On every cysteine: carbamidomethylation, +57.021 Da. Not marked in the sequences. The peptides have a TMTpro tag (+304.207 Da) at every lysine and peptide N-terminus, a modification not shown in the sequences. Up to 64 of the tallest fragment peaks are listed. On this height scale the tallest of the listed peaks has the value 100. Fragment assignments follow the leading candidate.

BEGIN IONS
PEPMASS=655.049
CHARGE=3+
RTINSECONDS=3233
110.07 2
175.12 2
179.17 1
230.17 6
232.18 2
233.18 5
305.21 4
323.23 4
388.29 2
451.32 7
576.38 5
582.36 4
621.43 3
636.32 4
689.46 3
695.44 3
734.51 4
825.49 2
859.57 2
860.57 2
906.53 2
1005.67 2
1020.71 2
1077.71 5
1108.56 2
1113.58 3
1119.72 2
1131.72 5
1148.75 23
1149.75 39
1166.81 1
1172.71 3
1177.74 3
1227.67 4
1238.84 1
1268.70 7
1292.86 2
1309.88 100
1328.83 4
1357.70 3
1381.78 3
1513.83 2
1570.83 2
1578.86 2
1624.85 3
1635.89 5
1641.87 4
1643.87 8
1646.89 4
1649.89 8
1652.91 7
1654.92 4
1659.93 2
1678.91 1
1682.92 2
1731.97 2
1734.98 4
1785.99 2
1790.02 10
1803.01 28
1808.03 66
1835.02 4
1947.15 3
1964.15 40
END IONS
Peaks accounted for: y_1 at 451.32; y_2 at 582.36; y_3 at 695.44; b_3 at 636.32; b_6 at 1268.70; b_7 at 1381.78; whole tag at 305.21
Suggested sequence: SEDKAEIMK
ID confidence: 0.90
Next best: none close
Modifications: only the fixed ones | Matched intensity: 7% | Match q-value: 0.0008 | Neutral mass: 1962.125 Da

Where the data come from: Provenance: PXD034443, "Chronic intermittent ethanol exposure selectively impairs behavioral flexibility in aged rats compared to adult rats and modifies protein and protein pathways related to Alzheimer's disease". Origin (species): Rattus norvegicus. Recorded for this sample: material: hippocampus; time: young adult (8 weeks old at start); tmt mix: ethanol gavage and water gavage rats; fraction: 1. Peptides were generated by digestion with trypsin. The instrument in this experiment was Q Exactive HF.